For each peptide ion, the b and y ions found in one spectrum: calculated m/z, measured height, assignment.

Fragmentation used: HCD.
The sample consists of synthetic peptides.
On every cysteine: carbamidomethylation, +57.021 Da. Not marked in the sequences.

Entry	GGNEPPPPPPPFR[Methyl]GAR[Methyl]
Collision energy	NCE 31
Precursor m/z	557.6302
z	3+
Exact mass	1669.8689
peak_mz	Int.	ion
115.050	30	b2
189.135	30	y1
229.093	140	b3
317.193	10	y3
358.136	80	b4
414.746	30	y7++
455.188	40	b5
463.272	200	y8++
511.798	539	y9++
560.325	999	y10++
608.851	709	y11++
657.378	440	y12++
706.359	30	b14++
828.484	30	y7
925.537	40	y8
1022.589	50	y9
1119.642	50	y10

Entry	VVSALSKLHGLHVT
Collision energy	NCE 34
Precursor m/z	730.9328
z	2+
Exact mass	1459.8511
peak_mz	Int.	ion
110.071	719	imm H
120.066	426	y1
199.144	946	b2
219.134	559	y2
286.176	773	b3
356.193	400	y3
357.213	999	b4
470.297	240	b5
526.298	173	y5
621.870	253	b12++
631.864	213	y12++
663.357	386	y6
671.404	186	b13++
681.399	200	y13++
776.441	213	y7
904.536	146	y8
991.568	533	y9
992.589	373	b10
1105.673	386	b11
1262.722	386	y12

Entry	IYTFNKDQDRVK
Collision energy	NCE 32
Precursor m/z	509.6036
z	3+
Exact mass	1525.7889
peak_mz	Int.	ion
147.113	140	y1
246.181	30	y2
277.155	110	b2
323.188	20	y5++
402.282	150	y3
501.770	220	y8++
517.309	70	y4
575.304	430	y9++
625.828	999	y10++
645.368	250	y5
690.849	20	b11++
707.360	639	y11++
760.395	360	y6
1002.533	240	y8
1149.601	80	y9

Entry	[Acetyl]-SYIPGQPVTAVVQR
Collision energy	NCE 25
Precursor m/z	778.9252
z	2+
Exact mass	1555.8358
peak_mz	Int.	ion
175.119	30	y1
293.113	170	b2
303.178	10	y2
402.246	40	y3
406.197	200	b3
435.264	20	y8++
499.293	10	y9++
501.314	20	y4
572.352	20	y5
576.330	999	y11++
632.872	70	y12++
673.399	30	y6
772.468	10	y7
869.520	450	y8
997.579	20	y9
1054.600	40	y10
1151.653	799	y11

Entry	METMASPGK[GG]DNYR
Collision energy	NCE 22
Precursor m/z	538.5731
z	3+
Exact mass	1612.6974
peak_mz	Int.	ion
175.119	20	y1
261.090	420	b2
362.138	100	b3
405.199	30	y5++
433.709	10	y6++
452.225	40	y3
482.236	519	y7++
493.179	10	b4
525.752	240	y8++
561.270	210	y9++
564.216	30	b5
567.252	100	y4
626.791	190	y10++
651.248	30	b6
677.314	999	y11++
741.836	330	y12++
866.411	30	y6
963.464	180	y7
1050.496	60	y8
1121.533	30	y9

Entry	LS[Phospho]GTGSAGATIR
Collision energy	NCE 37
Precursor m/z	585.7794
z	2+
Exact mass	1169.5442
peak_mz	Int.	ion
175.119	500	y1
281.090	90	b2
389.251	120	y3
460.288	110	y4
517.309	819	y5
588.346	589	y6
675.378	529	y7
732.400	999	y8
833.448	230	y9
890.469	320	y10